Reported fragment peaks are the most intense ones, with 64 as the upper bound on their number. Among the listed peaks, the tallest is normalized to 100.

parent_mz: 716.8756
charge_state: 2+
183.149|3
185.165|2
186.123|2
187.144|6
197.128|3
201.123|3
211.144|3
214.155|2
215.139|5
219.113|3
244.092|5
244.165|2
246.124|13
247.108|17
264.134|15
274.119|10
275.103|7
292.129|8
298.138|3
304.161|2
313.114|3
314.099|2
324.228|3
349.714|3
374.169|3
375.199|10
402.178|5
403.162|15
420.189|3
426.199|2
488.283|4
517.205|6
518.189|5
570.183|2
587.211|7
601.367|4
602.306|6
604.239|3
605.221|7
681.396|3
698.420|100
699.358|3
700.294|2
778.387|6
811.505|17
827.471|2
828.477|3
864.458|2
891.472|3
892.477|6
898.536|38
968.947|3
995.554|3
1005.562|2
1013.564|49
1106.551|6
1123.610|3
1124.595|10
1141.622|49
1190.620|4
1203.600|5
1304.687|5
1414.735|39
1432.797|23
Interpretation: QYQDSLPLLAER [almost certain, 99%]
Formula: C63H101N17O21
Error: +0.6 ppm
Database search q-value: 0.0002
Species: Saccharomyces cerevisiae
Observed mass: 1431.737 Da
Residues whose order the peaks leave open: E11-R12
Marked peaks: 304.161 [y2], 375.199 [y3], 488.283 [y4], 601.367 [y5], 698.420 [y6], 349.714 [y6^2], 811.505 [y7], 898.536 [y8], 1013.564 [y9], 1141.622 [y10], 1304.687 [y11], 292.129 [b2], 420.189 [b3], 681.396 [y6-NH3], 995.554 [y9-H2O], 1123.610 [y10-H2O], 1124.595 [y10-NH3], 274.119 [b2-H2O], 275.103 [b2-NH3], 402.178 [b3-H2O], 403.162 [b3-NH3], 517.205 [b4-H2O], 518.189 [b4-NH3], 604.239 [b5-H2O], 605.221 [b5-NH3], 264.134 [a2], 183.149 [int LP-CO], 201.123 [int SL], 211.144 [int LP], 244.092 [int QD], 324.228 [int LPL]

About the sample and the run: Sample origin: Saccharomyces cerevisiae. The sample: material: affinity pull-down eluate. The protease used was trypsin. The measurements were made on Orbitrap Fusion Lumos. Where isotope peaks gave a fragment's charge, it was converted to its singly charged m/z.